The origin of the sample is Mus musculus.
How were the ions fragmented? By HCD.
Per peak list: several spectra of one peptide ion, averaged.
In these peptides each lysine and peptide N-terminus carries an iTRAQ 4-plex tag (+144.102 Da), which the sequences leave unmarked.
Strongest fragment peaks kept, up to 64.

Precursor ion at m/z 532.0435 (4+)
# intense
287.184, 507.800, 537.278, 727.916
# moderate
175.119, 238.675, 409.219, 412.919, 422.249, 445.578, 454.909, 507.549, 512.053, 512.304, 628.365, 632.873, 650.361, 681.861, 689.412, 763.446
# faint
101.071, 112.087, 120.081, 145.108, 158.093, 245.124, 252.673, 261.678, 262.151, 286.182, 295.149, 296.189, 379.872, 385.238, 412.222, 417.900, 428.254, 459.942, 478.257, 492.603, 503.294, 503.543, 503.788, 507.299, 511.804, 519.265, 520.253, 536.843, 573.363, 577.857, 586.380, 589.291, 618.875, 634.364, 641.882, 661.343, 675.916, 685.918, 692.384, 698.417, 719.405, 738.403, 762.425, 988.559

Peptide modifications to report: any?
Yes. Modification list: phosphorylation on S3.

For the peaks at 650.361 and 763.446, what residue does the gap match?
The peaks are 113.085 apart, matching leucine or isoleucine (L/I) with residue mass 113.084.

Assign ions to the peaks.
175.12 y1 +R
262.15 y2 +S
409.22 y3 +F
537.28 y4 +Q
650.36 y5 +I
763.45 y6 +L
988.56 y8 +PQ
727.92 y12²⁺
252.67 b2²⁺ +SK
379.87 b7³⁺
412.22 b8³⁺ +P
681.86 b9²⁺ +Q
454.91 b9³⁺
738.40 b10²⁺ +L
492.60 b10³⁺
158.09 y1-NH3
245.12 y2-NH3
519.27 y4-H2O
520.25 y4-NH3
719.41 y12-NH3²⁺
762.43 y13-H3PO4²⁺
573.36 b3-H3PO4
287.18 b3-H3PO4²⁺
632.87 b9-H3PO4²⁺
689.41 b10-H3PO4²⁺
507.55 parent-H3PO4⁴⁺
692.38 internal PVRNPQ
101.07 immonium Q
112.09 immonium R-NH3
120.08 immonium F
145.11 whole tag
507.80 parent-H3PO4⁴⁺ isotope

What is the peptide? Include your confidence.
SKS[+79.9663]PVRNPQLIQFSR
Conf.: 0.98

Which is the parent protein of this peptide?
Meiosis regulator and mRNA stability factor 1 (Marf1, Q8BJ34), residues 1081 to 1095.